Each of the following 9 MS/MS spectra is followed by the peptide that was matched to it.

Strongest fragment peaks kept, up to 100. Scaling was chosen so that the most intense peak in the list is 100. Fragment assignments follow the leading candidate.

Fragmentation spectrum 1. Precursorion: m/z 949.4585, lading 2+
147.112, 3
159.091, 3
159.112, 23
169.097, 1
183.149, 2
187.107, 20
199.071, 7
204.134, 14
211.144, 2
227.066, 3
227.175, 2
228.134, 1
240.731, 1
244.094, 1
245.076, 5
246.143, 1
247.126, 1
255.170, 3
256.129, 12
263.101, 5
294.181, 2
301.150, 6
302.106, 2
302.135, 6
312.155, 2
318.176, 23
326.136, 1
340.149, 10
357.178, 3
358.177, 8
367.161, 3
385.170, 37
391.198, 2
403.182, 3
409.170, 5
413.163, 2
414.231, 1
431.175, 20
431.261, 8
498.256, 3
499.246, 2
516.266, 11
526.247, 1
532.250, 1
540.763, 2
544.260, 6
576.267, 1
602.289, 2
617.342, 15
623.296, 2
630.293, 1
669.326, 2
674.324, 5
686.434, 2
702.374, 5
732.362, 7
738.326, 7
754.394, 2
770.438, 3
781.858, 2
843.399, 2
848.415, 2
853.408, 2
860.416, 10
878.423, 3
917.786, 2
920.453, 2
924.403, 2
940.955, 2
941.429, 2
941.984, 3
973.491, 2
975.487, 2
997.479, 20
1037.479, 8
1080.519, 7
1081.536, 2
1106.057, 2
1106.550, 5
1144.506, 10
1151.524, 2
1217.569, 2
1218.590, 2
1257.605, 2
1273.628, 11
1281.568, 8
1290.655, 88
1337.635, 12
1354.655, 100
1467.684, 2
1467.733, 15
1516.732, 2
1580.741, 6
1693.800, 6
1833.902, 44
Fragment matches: 147.112 = y(1), 204.134 = y(2), 318.176 = y(3), 431.261 = y(4), 617.342 = y(5), 732.362 = y(6), 860.416 = y(7), 997.479 = y(8), 499.246 = y(8)^2, 1144.506 = y(9), 1257.605 = y(10), 1354.655 = y(11), 1467.733 = y(12), 187.107 = b(2), 302.135 = b(3), 431.175 = b(4), 544.260 = b(5), 754.394 = b(7), 1281.568 = b(11), 1580.741 = b(13), 301.150 = y(3)-NH3, 414.231 = y(4)-NH3, 843.399 = y(7)-NH3, 1080.519 = y(9)-CH4SO, 1290.655 = y(11)-CH4SO, 1337.635 = y(11)-NH3, 669.326 = y(11)-NH3^2, 1693.800 = y(14)-H2O, 169.097 = b(2)-H2O, 413.163 = b(4)-H2O, 526.247 = b(5)-H2O, 623.296 = b(6)-H2O, 1217.569 = b(11)-CH4SO, 1516.732 = b(13)-CH4SO, 781.858 = b(13)-H2O^2, 159.112 = a(2), 403.182 = a(4), 516.266 = a(5), 940.955 = prec-NH3^2, 183.149 = internal-LP-CO, 211.144 = internal-LP, 227.066 = internal-S[Formyl]E-H2O, 228.134 = internal-LN, 244.094 = internal-QD, 245.076 = internal-S[Formyl]E, 358.177 = internal-PIM[Oxidation], 738.326 = internal-PIM[Oxidation]HQD, 159.091 = immonium W
Rank 1: SVS[Formyl]ELPIM[Oxidation]HQDWLNGK
Conf.: 85%

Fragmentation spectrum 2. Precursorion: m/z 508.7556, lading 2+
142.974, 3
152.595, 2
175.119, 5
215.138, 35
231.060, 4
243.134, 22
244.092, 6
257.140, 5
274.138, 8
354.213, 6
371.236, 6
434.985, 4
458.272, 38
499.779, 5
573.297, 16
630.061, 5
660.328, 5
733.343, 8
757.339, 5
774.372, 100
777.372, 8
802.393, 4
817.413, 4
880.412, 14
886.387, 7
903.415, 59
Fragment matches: 175.119 = y(1), 371.236 = y(3), 458.272 = y(4), 573.297 = y(5), 660.328 = y(6), 774.372 = y(7), 903.415 = y(8), 243.134 = b(2), 354.213 = y(3)-NH3, 757.339 = y(7)-NH3, 886.387 = y(8)-NH3, 215.138 = a(2), 244.092 = internal-EN
Rank 1: IENSDSPVR
Conf.: 99%

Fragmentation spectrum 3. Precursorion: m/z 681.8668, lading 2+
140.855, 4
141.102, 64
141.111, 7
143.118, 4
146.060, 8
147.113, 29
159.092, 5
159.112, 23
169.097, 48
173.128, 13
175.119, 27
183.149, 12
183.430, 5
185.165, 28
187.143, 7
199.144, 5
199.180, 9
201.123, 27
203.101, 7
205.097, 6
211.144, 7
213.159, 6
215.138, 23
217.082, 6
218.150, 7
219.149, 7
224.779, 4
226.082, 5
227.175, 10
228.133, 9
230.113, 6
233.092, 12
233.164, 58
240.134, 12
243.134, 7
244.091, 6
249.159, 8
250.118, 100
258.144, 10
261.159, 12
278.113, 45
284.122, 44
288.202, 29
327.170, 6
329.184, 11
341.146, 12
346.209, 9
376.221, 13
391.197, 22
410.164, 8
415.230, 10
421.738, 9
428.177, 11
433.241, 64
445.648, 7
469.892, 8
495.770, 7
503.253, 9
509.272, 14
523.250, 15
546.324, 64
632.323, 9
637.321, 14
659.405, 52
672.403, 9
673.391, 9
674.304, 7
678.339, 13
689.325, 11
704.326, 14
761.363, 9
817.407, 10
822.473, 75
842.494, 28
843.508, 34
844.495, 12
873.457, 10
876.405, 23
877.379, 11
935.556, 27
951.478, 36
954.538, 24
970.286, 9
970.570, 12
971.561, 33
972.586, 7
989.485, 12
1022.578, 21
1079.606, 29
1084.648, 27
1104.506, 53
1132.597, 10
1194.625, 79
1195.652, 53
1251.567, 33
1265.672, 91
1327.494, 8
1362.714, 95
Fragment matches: 147.113 = y(1), 376.221 = y(3), 433.241 = y(4), 546.324 = y(5), 659.405 = y(6), 822.473 = y(7), 935.556 = y(8), 1022.578 = y(9), 1079.606 = y(10), 1194.625 = y(11), 1265.672 = y(12), 169.097 = b(2), 284.122 = b(3), 341.146 = b(4), 428.177 = b(5), 704.326 = b(7), 817.407 = b(8), 258.144 = y(2)-NH3, 415.230 = y(4)-H2O, 410.164 = b(5)-H2O, 523.250 = b(6)-H2O, 141.102 = a(2), 244.091 = internal-ADG
Rank 1: PADGSLYILGTQK
Conf.: 99%

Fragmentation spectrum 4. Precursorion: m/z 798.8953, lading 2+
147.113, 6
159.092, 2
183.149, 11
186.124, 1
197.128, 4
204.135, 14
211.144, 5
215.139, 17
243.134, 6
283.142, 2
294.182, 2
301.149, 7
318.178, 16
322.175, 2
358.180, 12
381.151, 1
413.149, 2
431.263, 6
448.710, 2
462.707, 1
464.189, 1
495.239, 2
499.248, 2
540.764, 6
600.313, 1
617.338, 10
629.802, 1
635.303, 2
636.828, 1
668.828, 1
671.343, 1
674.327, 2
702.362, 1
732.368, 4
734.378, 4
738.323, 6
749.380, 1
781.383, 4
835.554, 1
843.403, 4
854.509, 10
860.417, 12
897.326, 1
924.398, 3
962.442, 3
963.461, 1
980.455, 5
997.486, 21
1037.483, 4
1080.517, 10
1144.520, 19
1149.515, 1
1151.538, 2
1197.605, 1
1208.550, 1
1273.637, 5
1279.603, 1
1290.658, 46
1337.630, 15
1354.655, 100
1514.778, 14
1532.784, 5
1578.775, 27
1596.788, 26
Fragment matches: 147.113 = y(1), 204.135 = y(2), 318.178 = y(3), 431.263 = y(4), 617.338 = y(5), 732.368 = y(6), 860.417 = y(7), 997.486 = y(8), 499.248 = y(8)^2, 1144.520 = y(9), 1354.655 = y(11), 734.378 = y(12)^2, 243.134 = b(2), 600.313 = b(5), 980.455 = b(8), 1279.603 = b(10), 186.124 = y(2)-H2O, 301.149 = y(3)-NH3, 358.180 = y(6)-NH3^2, 843.403 = y(7)-NH3, 1080.517 = y(9)-CH4SO, 1290.658 = y(11)-CH4SO, 1337.630 = y(11)-NH3, 668.828 = y(11)-H2O^2, 322.175 = b(3)-H2O, 962.442 = b(8)-H2O, 1149.515 = b(9)-NH3, 215.139 = a(2), 1596.788 = prec, 183.149 = internal-LP-CO, 211.144 = internal-LP, 381.151 = internal-HQD, 495.239 = internal-PIM[Oxidation]H, 738.323 = internal-PIM[Oxidation]HQD, 159.092 = immonium W
Rank 1: ELPIM[Oxidation]HQDWLNGK
Conf.: 99%

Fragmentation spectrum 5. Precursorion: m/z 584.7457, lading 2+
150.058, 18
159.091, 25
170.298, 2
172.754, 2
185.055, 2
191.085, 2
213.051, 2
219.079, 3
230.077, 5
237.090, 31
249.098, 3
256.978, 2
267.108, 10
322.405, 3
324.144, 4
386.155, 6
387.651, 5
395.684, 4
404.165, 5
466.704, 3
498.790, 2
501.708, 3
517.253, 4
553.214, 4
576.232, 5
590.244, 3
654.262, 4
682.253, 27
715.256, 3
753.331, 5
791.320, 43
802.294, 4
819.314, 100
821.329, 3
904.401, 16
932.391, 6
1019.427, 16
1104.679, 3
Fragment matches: 150.058 = y(1), 237.090 = y(2), 753.331 = y(6), 230.077 = b(2), 553.214 = b(4), 682.253 = b(5), 819.314 = b(6), 932.391 = b(7), 466.704 = b(7)^2, 1019.427 = b(8), 219.079 = y(2)-H2O, 213.051 = b(2)-NH3, 802.294 = b(6)-NH3, 501.708 = b(8)-NH3^2, 654.262 = a(5), 791.320 = a(6), 904.401 = a(7), 576.232 = prec-NH3^2, 249.098 = internal-HE-H2O, 267.108 = internal-HE, 324.144 = internal-WH, 386.155 = internal-HEH-H2O, 404.165 = internal-HEH, 517.253 = internal-HEHI, 590.244 = internal-WHEH, 159.091 = immonium W
Rank 1: DNWHEHISM
Conf.: 99%

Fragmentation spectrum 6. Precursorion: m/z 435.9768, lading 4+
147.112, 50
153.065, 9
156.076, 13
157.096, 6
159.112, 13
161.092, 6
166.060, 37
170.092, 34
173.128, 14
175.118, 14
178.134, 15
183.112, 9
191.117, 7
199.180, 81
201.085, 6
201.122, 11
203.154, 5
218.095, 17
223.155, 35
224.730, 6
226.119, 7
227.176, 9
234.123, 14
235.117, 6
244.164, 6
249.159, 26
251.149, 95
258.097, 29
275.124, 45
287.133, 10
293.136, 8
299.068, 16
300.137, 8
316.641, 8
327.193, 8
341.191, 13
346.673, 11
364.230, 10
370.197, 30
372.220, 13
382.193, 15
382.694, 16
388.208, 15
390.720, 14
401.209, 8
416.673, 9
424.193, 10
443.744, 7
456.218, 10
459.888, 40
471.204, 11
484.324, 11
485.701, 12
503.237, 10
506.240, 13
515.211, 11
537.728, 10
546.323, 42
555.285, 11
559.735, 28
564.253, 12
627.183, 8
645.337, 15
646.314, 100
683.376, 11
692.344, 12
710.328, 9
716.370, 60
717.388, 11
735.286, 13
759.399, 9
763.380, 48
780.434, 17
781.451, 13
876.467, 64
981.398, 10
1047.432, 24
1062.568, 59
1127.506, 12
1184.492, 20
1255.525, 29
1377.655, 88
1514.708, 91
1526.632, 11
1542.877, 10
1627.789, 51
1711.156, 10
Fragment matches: 147.112 = y(1), 546.323 = y(5), 683.376 = y(6), 780.434 = y(7), 390.720 = y(7)^2, 1127.506 = y(10), 564.253 = y(10)^2, 1377.655 = y(12), 459.888 = y(12)^3, 1514.708 = y(13), 1627.789 = y(14), 227.176 = b(2), 364.230 = b(3), 251.149 = b(4)^2, 199.180 = a(2), 287.133 = internal-SQA, 388.208 = internal-IHH, 424.193 = internal-HSQA
Rank 1: IIHHLDECPHSQALK
Conf.: 99%

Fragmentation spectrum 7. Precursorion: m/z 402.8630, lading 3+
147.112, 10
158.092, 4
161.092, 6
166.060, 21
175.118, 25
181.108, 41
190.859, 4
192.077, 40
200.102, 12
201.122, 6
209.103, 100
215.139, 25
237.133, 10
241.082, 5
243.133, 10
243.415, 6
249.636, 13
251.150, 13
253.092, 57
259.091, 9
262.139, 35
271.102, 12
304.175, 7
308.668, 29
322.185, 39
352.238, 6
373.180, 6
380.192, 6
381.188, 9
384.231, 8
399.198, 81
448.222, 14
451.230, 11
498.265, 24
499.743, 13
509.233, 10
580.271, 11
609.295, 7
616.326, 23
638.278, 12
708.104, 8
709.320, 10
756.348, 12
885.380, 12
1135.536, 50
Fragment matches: 147.112 = y(1), 262.139 = y(2), 399.198 = y(3), 200.102 = y(3)^2, 498.265 = y(4), 249.636 = y(4)^2, 756.348 = y(6), 499.743 = y(8)^2, 1135.536 = y(9), 209.103 = b(2), 322.185 = b(3), 451.230 = b(4), 580.271 = b(5), 709.320 = b(6), 381.188 = y(3)-H2O, 609.295 = y(5)-H2O, 304.175 = b(3)-H2O, 181.108 = a(2), 215.139 = internal-LE-CO, 237.133 = internal-VH, 241.082 = internal-EE-H2O, 243.133 = internal-LE, 251.150 = internal-HL, 253.092 = internal-HD, 259.091 = internal-EE, 380.192 = internal-HLE, 509.233 = internal-HLEE
Rank 1: AHLEEEVHDK
Conf.: 99%

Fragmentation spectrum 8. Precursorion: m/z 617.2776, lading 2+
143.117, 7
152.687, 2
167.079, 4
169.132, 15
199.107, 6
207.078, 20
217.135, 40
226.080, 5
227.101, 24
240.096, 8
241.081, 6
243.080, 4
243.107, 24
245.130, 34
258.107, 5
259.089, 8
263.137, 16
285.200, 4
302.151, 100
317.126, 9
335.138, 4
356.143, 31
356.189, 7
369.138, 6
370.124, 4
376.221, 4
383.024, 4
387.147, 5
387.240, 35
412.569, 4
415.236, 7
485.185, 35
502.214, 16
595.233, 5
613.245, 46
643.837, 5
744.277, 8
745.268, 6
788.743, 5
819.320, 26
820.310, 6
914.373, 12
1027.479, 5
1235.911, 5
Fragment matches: 207.078 = y(2), 335.138 = y(3), 819.320 = y(7), 245.130 = b(2), 302.151 = b(3), 415.236 = b(4), 1027.479 = b(9), 317.126 = y(3)-H2O, 217.135 = a(2), 387.240 = a(4), 356.143 = internal-PEE, 369.138 = internal-EEQ-H2O, 387.147 = internal-EEQ, 485.185 = internal-PEEE, 613.245 = internal-PEEEQ
Rank 1: IMGIPEEEQMG
Conf.: 99%

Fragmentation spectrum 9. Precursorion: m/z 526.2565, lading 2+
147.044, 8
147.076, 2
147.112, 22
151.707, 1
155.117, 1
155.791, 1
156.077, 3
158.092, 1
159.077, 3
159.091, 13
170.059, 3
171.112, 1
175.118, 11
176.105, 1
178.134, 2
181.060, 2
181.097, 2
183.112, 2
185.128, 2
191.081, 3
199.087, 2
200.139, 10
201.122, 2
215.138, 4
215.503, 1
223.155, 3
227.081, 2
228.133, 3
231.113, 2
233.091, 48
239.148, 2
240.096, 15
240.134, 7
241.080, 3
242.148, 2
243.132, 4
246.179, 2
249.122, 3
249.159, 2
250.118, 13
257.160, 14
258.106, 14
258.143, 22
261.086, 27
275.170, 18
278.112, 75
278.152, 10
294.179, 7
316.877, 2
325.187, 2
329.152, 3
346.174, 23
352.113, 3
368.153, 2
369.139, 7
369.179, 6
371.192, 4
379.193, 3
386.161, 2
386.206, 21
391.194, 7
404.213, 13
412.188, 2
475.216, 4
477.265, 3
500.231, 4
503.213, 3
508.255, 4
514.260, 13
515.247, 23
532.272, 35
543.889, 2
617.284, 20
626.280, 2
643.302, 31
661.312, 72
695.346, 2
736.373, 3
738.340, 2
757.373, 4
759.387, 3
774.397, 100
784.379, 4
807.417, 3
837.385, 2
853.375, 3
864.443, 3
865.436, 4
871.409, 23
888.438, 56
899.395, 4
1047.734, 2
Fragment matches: 147.112 = y(1), 275.170 = y(2), 404.213 = y(3), 532.272 = y(4), 661.312 = y(5), 774.397 = y(6), 888.438 = y(7), 278.112 = b(2), 391.194 = b(3), 257.160 = y(2)-H2O, 258.143 = y(2)-NH3, 386.206 = y(3)-H2O, 514.260 = y(4)-H2O, 515.247 = y(4)-NH3, 643.302 = y(5)-H2O, 757.373 = y(6)-NH3, 379.193 = y(6)-NH3^2, 871.409 = y(7)-NH3, 261.086 = b(2)-NH3, 503.213 = b(4)-NH3, 250.118 = a(2), 200.139 = internal-NI-CO, 215.138 = internal-IE-CO, 228.133 = internal-NI, 240.096 = internal-EQ-H2O, 243.132 = internal-IE, 258.106 = internal-EQ, 371.192 = internal-IEQ, 500.231 = internal-IEQE
Rank 1: YNIEQEQK
Conf.: 99%

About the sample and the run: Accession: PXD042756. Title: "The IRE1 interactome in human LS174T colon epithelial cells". The sample originates from Homo sapiens. Digestion: trypsin. Instrument | Q Exactive. The software merged each recognised isotope cluster into one peak at charge 1.